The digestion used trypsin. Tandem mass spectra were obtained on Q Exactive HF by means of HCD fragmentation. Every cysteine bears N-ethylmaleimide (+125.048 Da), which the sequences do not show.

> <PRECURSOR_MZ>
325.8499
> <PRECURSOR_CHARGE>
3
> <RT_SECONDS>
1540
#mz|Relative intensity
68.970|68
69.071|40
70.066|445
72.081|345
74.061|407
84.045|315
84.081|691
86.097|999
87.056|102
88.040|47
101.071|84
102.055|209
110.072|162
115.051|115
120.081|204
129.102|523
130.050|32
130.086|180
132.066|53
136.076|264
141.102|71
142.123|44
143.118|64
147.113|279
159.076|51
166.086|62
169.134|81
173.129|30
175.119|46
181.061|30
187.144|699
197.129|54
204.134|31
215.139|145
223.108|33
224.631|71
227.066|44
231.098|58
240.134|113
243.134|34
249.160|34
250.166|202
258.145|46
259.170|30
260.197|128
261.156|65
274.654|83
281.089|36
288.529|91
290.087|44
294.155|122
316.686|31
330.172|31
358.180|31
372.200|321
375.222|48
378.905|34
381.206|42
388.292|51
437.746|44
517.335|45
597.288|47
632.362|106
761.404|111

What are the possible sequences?
TIEDEKLK
Probability correct: 99%
Could also be: none close

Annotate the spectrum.
74.061 = y1++, 84.045 = imm(E-H2O), 84.081 = imm(K-NH3), 86.097 = imm(L/I), 88.040 = imm(D), 102.055 = imm(E), 129.102 = y1-H2O, 130.086 = y1-NH3, 147.113 = y1, 187.144 = a2, 197.129 = b2-H2O, 215.139 = b2, 240.134 = int EK-H2O, 243.134 = int IE, 250.166 = y4-H2O++, 258.145 = int EK, 259.170 = y4++, 260.197 = y2, 316.686 = y5++, 372.200 = y6-H2O++, 381.206 = y6++, 388.292 = y3, 437.746 = y7++, 517.335 = y4, 632.362 = y5, 761.404 = y6

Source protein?
Heat shock protein hsp-1 (hsp-1, P09446), residues 553 to 560.

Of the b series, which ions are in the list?
b2.